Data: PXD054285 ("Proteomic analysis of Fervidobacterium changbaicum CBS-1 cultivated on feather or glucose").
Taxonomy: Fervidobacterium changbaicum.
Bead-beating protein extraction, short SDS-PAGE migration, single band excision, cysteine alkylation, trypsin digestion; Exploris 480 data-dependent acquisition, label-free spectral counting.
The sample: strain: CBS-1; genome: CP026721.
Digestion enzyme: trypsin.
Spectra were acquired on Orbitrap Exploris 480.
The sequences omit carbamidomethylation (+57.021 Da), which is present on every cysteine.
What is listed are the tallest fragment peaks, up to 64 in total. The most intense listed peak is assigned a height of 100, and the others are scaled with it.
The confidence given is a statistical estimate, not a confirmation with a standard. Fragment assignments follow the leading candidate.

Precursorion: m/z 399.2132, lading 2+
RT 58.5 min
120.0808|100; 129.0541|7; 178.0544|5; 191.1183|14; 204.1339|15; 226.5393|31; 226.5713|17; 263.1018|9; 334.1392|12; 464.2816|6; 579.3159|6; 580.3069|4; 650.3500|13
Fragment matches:
| m/z | ion |
|---|---|
| 120.0808 | immonium F |
| 191.1183 | a2+ |
| 204.1339 | y2+ |
| 263.1018 | int. DF |
| 334.1392 | b3+ |
| 464.2816 | y4+ |
| 579.3159 | y5+ |
| 650.3500 | y6+ |
Call: FADFLGK
Reliability: 0.99
Alternatives: none in contention
Elemental formula: C39H56N8O10
Calculated mass: 796.4119 Da
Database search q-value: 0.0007
Protein: Maltose ABC transporter substrate-binding protein (CBS1_02385, A0ABX5QQG3)
Location: 341-347
Taxon: Fervidobacterium changbaicum
Neutral mass: 796.412 Da
Order not fixed by the main ion series: F4-L5, G6-K7